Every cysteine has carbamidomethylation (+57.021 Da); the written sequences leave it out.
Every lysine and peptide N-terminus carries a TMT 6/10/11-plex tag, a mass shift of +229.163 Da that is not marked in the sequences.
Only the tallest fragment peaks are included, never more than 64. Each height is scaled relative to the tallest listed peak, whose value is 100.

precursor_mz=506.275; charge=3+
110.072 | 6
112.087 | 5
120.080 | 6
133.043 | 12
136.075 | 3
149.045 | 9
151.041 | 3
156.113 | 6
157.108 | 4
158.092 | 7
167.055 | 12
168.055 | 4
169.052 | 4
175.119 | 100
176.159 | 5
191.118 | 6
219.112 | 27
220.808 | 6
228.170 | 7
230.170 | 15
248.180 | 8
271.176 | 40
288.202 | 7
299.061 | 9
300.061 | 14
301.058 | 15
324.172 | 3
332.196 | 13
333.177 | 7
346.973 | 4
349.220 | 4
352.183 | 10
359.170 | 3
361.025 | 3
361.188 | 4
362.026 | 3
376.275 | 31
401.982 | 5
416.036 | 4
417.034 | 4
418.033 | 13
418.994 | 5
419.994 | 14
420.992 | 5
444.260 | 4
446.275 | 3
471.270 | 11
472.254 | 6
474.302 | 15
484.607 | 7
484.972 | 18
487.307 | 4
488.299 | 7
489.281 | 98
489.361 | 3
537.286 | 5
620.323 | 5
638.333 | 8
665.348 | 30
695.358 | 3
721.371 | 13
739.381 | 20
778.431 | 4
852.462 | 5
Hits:
1) YGSTTLCEK (secure, 99%)
PTMs: only the fixed ones | Chemical formula: C60[13C]8H111N13[15N]2O21S | Measured neutral mass: 1515.803 Da | Order taken from the database: Y1-S3, C7-E8
Peak annotations: 133.043 -> imm(C(cam)); 136.075 -> imm(Y); 230.170 -> tag ion; 324.172 -> y3-H2O²⁺; 333.177 -> y3²⁺; 376.275 -> y1; 487.307 -> y2-H2O; 537.286 -> b3; 620.323 -> b4-H2O; 638.333 -> b4; 665.348 -> y3; 721.371 -> b5-H2O; 739.381 -> b5; 778.431 -> y4; 852.462 -> b6

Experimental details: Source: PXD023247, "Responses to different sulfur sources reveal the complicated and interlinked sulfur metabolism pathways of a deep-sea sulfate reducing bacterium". The biological source of the sample is Oceanidesulfovibrio marinus. Sample conditions: run type: fraction series; strain: CS1; material: cells. Proteins were subjected to digestion with trypsin. Fragmentation was carried out by HCD, with Q Exactive Plus as the instrument.